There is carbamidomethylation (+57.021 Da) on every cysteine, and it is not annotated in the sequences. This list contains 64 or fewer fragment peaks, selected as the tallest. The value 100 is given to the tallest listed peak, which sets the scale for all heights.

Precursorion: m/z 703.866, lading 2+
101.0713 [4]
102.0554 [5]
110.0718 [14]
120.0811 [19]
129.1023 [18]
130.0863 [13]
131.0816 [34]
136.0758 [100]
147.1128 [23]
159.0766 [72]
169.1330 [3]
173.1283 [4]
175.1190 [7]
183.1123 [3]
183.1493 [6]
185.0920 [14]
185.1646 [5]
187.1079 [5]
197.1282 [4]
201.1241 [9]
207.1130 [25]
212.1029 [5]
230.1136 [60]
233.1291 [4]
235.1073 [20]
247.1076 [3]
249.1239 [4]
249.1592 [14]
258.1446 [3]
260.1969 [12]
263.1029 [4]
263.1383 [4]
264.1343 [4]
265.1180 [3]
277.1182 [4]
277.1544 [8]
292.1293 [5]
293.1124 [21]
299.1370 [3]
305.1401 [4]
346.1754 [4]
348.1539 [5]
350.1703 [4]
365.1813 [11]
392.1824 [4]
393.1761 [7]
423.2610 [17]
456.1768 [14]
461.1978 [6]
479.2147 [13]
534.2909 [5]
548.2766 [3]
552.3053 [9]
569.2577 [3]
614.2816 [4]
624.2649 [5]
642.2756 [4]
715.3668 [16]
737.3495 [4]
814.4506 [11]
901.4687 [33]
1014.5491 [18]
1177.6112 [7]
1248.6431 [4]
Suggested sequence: SAAYLSVYEYLK - very high, 99%
Mods: none
Order not shown by the fragments: S1-A2, S6-V7
Marked peaks:
102.0554,E immonium
129.1023,y1-H2O
130.0863,y1-NH3
131.0816,a2
136.0758,Y immonium
147.1128,y1
159.0766,b2
173.1283,internal-LS-CO
183.1123,internal-LS-H2O
187.1079,internal-SV
201.1241,internal-LS
207.1130,internal-AY-CO
212.1029,b3-H2O
230.1136,b3
235.1073,internal-AY
249.1592,internal-YL-CO
260.1969,y2
263.1383,internal-VY
265.1180,internal-YE-CO
277.1544,internal-YL
293.1124,internal-YE
350.1703,internal-SVY
365.1813,a4
392.1824,internal-VYE
393.1761,b4
423.2610,y3
456.1768,internal-YEY
479.2147,internal-SVYE
534.2909,y4-H2O
552.3053,y4
569.2577,internal-YEYL
715.3668,y5
901.4687,y7
1014.5491,y8
1177.6112,y9
1248.6431,y10

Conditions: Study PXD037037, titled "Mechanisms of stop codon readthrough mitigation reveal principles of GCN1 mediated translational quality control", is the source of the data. Species in the dataset: Caenorhabditis elegans and Homo sapiens. Proteins were subjected to digestion with trypsin. MS2 spectra: HCD, acquired on Q Exactive HF.